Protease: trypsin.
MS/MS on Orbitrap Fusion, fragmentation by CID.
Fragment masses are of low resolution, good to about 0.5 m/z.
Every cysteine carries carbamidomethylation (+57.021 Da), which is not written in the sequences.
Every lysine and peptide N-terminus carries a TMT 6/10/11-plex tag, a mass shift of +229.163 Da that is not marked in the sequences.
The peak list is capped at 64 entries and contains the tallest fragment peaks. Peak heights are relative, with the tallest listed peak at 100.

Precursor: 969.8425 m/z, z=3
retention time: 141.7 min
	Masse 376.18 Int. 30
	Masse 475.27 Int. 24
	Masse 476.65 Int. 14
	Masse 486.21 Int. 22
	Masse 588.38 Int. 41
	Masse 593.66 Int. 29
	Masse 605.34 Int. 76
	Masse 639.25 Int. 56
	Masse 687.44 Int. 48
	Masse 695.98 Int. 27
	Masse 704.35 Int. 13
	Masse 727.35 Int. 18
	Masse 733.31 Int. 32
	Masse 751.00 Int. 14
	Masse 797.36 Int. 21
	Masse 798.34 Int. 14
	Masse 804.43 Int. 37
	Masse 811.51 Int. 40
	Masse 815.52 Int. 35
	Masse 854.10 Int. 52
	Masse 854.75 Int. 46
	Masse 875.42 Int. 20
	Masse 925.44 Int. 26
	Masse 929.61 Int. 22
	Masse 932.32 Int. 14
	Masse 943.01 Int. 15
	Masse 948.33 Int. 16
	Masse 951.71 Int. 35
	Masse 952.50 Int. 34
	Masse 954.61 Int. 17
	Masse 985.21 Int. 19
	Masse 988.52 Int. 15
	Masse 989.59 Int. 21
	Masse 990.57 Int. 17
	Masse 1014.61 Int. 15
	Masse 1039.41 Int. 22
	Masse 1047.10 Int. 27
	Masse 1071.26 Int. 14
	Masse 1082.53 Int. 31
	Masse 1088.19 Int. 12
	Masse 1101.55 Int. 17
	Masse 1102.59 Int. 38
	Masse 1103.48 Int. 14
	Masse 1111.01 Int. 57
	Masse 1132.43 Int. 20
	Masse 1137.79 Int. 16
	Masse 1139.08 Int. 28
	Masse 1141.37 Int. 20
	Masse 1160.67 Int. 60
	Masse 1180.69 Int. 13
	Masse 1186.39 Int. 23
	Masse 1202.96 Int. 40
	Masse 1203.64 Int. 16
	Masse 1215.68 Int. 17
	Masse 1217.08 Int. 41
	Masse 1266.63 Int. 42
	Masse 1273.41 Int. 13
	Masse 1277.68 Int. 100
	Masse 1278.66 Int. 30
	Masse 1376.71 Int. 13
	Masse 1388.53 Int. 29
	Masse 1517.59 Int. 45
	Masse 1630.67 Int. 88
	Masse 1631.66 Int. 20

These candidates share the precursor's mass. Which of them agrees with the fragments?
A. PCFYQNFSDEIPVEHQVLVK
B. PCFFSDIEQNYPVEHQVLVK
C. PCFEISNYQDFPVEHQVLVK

A fits best. Ion matches (b and y): 25 for A, 17 for B and 17 for C.

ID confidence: firm, 99%
Identified fragments: 376.18 y_1 +K, 475.27 y_2 +V, 588.38 y_3 +L, 687.44 y_4 +V, 815.52 y_5 +Q, 1180.69 y_8 +VEH, 1277.68 y_9 +P, 639.25 y_9 2+, 695.98 y_10 2+ +I, 704.35 y_16 3+, 1137.79 y_17 2+ +Y, 797.36 b_4, 925.44 b_5 +Q, 1039.41 b_6 +N, 1186.39 b_7 +F, 1273.41 b_8 +S, 1388.53 b_9 +D, 1517.59 b_10 +E, 1630.67 b_11 +I, 1111.01 b_16 2+, 1160.67 b_17 2+ +V, 1217.08 b_18 2+ +L, 1266.63 b_19 2+ +V, 1047.10 b_15 2+ or y_16-H2O 2+, 798.34 b_4 isotope, 1278.66 y_9 isotope, 1631.66 b_11 isotope